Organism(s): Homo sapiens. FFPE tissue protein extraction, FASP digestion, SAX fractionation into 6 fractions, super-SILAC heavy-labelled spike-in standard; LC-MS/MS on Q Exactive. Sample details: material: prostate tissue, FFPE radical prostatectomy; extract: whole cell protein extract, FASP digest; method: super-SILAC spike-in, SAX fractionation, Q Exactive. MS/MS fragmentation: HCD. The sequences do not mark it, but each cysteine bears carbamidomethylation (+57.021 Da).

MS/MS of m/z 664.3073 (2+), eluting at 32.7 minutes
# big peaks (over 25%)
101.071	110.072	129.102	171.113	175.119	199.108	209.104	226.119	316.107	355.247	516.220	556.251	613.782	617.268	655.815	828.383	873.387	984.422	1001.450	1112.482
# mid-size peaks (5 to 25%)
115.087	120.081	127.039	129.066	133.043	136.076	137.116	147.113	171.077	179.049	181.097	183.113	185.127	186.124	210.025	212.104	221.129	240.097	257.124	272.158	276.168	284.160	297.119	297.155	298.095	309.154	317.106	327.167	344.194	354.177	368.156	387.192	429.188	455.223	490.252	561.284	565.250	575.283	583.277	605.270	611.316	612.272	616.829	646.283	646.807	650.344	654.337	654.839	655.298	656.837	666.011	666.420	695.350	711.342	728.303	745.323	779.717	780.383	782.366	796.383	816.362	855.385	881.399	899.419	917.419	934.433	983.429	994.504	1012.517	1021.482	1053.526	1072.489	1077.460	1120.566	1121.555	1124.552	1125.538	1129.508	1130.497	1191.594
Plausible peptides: {"TPQQGAQTSLHC": "99%"}
Modified residues: only the fixed ones; Elemental formula: C53H86N18O20S; Monoisotopic mass: 1326.5986 Da; Bonds covered: 11 of 11; Protein match: Retinol dehydrogenase 11 (RDH11, Q8TC12); Location: 259-270; Species: Homo sapiens; Residues whose order the peaks leave open: none
Matched peaks: 316.107 -> y2, 873.387 -> y8, 110.072 -> immonium H, 613.782 -> y11++, 984.422 -> y9-NH3, 101.071 -> immonium Q, 171.113 -> a2, 226.119 -> PQ internal, 556.251 -> y10-H2O++, 1001.450 -> y9, 1112.482 -> y10-NH3, 617.268 -> y5, 199.108 -> b2, 516.220 -> y4, 455.223 -> b4, 1129.508 -> y10, 655.298 -> precursor-H2O++, 994.504 -> b10-H2O, 605.270 -> y11-NH3++, 816.362 -> y7, 179.049 -> y1, 728.303 -> y6-NH3, 354.177 -> PQQ internal, 575.283 -> b11++, 745.323 -> y6, 257.124 -> QQ internal, 429.188 -> y3, 1012.517 -> b10, 983.429 -> y9-H2O, 565.250 -> y10++, 309.154 -> b3-H2O, 881.399 -> b9-H2O, 327.167 -> b3, 855.385 -> y8-H2O, 133.043 -> immonium C(cam), 298.095 -> y2-H2O, 583.277 -> b6, 129.066 -> GA internal, 711.342 -> b7, 899.419 -> b9, 181.097 -> b2-H2O